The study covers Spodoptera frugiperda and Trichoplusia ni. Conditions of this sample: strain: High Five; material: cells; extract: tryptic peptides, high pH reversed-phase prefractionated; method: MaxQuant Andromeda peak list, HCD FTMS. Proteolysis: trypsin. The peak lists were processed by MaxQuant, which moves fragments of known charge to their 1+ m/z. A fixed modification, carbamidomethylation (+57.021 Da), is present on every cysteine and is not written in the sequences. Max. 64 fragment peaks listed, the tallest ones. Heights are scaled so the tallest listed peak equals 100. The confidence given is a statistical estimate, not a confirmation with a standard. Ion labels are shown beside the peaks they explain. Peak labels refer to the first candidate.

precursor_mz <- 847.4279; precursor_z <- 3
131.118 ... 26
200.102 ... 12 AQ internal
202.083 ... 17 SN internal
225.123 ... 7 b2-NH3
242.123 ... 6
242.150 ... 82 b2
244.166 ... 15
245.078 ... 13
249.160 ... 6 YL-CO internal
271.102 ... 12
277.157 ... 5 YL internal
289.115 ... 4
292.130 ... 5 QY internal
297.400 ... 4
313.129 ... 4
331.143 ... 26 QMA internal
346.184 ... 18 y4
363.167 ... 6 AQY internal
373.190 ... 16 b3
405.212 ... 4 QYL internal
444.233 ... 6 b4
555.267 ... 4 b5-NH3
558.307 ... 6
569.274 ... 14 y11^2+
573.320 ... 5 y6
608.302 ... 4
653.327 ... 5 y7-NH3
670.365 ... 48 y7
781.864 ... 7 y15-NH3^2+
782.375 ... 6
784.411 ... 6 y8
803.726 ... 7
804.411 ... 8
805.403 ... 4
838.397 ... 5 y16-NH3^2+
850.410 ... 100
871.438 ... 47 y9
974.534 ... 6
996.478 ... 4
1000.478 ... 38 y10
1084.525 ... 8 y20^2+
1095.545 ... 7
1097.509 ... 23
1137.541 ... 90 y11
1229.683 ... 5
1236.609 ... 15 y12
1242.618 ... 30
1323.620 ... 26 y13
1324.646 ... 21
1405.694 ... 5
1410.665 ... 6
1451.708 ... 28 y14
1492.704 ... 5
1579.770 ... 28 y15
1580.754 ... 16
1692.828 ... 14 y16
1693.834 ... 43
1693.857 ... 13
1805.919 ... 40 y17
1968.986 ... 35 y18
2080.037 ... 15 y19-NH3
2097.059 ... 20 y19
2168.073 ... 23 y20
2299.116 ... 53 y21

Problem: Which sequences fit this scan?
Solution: IQMAQYLLQQSVHESNPNLGGGR
ID confidence: almost certain, 99%
Other candidates: none in contention

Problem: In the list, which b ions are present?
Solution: b2, b3 and b4.

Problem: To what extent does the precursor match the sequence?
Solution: Error in ppm: +0.7 (calculated m/z 847.4273).

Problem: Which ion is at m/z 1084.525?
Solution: The peak at m/z 1084.525 is assigned to y20^2+, which represents the last 20 residues (AQYLLQQSVHESNPNLGGGR), charge 2+.

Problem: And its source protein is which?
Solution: SFRICE_001523 (SFRICE_001523, A0A2H1VGH6, Spodoptera frugiperda), residues 416 to 438.